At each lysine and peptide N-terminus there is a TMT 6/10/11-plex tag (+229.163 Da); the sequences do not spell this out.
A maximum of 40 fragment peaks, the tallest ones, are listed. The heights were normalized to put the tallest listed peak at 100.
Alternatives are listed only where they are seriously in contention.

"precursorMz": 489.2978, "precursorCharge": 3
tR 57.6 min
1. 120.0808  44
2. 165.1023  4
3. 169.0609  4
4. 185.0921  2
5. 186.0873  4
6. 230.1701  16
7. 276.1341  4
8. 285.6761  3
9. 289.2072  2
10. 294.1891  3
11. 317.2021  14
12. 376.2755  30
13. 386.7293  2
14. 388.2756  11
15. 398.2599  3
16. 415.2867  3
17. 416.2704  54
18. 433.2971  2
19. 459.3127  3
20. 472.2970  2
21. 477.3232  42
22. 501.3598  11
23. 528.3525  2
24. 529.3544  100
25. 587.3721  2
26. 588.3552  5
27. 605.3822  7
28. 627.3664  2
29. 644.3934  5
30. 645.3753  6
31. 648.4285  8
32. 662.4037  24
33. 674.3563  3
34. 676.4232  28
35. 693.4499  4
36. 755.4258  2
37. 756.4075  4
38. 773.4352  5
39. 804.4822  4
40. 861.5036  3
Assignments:
mz,ion
376.2755,y1
477.3232,y2
605.3822,y3
662.4037,y4
317.2021,b1
416.2704,b2
529.3544,b3
676.4232,b4
804.4822,b5
861.5036,b6
459.3127,y2-H2O
587.3721,y3-H2O
588.3552,y3-NH3
294.1891,y3-H2O^2
644.3934,y4-H2O
645.3753,y4-NH3
773.4352,y5-NH3
386.7293,y5-H2O^2
398.2599,b2-H2O
289.2072,a1
388.2756,a2
501.3598,a3
648.4285,a4
186.0873,int. QG
276.1341,int. FQ
120.0808,Imm-F
230.1701,intact tag
Candidate sequences: {"SVLFQGQTK": 0.99}
Monoisotopic mass: 1464.8706 Da
Precursor error: +0.7 ppm
Intensity explained: 93%
Order taken from the database: none

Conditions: Sample species: Drosophila melanogaster. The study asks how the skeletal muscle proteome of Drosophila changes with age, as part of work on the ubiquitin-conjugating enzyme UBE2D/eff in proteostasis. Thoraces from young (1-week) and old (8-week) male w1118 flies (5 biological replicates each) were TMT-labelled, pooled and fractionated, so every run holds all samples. The sample: run type: fraction series; strain: w1118; material: thorax (skeletal muscle), male; mixed conditions: age 1 week and 8 weeks; fraction: 10. Proteins were digested with trypsin. MS2 spectra: HCD, acquired on Orbitrap Fusion.